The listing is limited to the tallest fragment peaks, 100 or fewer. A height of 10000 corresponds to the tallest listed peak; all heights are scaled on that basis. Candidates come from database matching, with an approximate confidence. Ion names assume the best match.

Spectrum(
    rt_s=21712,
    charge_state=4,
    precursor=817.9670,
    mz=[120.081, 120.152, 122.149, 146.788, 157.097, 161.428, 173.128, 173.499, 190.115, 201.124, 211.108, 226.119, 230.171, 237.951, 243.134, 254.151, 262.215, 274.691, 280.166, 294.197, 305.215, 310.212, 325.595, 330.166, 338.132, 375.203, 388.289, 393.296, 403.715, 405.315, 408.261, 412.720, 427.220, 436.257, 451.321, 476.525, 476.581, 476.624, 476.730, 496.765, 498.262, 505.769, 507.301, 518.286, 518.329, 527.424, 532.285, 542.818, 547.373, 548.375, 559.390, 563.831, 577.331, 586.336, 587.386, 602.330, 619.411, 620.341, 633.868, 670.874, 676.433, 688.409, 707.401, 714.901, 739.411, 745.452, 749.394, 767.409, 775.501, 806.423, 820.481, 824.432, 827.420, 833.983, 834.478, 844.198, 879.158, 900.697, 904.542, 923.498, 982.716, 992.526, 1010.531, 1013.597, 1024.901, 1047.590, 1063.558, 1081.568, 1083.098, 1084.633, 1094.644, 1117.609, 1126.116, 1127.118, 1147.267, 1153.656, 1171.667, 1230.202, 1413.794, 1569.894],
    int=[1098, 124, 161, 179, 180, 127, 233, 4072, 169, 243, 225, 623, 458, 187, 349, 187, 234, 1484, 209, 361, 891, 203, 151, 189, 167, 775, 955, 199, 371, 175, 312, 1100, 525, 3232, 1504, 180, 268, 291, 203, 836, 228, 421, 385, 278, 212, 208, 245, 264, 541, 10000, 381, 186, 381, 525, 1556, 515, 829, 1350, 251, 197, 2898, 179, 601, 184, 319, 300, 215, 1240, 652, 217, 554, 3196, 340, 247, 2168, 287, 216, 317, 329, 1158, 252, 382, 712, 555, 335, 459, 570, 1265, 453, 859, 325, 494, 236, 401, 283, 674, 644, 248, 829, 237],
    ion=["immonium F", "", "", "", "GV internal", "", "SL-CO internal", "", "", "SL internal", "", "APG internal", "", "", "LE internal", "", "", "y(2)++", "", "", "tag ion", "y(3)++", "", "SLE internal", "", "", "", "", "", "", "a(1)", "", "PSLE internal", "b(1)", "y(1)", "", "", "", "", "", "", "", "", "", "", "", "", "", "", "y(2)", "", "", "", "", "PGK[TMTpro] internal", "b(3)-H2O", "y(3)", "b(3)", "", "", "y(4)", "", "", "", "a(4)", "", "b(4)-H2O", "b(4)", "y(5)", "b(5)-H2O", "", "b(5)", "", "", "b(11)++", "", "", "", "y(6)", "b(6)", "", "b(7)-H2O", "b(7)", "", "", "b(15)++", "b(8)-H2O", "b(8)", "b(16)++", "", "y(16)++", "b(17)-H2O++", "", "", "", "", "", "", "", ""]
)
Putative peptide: [TMTpro]-MPSFGVSAPGK[TMTpro]PSLEASLEVGAPK[TMTpro]
P(correct): 0.99
Modified residues: a TMTpro tag on the N-terminus, a TMTpro tag on K11 and a TMTpro tag on K24
Formula: C129[13C]21H245N29[15N]6O42S
Calculated monoisotopic mass: 3267.8359 Da
Precursor error: +0.9 ppm
Backbone bonds with an ion: 16 of 23
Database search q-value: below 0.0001
Species: Mus musculus
Order taken from the database: P2-S3, P9-K11, P12-E15, S17-L18

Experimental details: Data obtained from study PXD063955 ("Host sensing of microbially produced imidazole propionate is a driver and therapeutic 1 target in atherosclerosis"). Sampled organism(s): Mus musculus. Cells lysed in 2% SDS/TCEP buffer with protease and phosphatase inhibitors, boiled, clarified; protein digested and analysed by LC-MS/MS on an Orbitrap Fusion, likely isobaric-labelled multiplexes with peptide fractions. enzyme=trypsin. Peptides were fragmented with HCD and the spectra were recorded on Orbitrap Fusion.